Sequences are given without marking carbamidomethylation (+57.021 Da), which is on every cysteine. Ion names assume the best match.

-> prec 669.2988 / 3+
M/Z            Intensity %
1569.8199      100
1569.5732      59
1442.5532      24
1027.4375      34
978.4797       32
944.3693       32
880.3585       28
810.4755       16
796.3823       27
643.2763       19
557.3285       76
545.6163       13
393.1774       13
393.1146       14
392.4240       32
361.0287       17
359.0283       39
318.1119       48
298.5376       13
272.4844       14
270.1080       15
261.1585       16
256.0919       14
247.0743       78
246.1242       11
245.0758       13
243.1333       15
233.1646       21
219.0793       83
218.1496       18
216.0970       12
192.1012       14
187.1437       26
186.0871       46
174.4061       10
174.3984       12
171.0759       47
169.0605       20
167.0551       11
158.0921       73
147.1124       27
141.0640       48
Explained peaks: a(2) 219.0793; b(2) 247.0743; b(3) 318.1119; y(9)-CH4SO 1027.4375; y(8) 944.3693; y(1) 147.1124; y(5) 643.2763; int(TGG) 216.0970
ID: DMAVATGGIVFGDEADM[+15.9949]YK
How sure: 90%
Modifications: oxidation on M17; Molecular formula: C86H132N20O31S2; Theoretical neutral mass: 2004.8809 Da; Mass error: -3.1 ppm; Bond coverage: 5 of 18; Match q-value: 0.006; Organism: Schistosoma mansoni; Measured neutral mass: 2004.875 Da

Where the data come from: Taxonomy: Schistosoma mansoni. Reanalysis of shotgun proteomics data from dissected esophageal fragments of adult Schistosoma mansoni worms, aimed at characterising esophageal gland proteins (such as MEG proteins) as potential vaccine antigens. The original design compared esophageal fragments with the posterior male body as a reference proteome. Experimental condition: material: esophageal fragment of adult worm; time: adult, 45 days after mouse infection. Proteins were cut into peptides with trypsin. The experiment used Q Exactive HF as its mass spectrometer.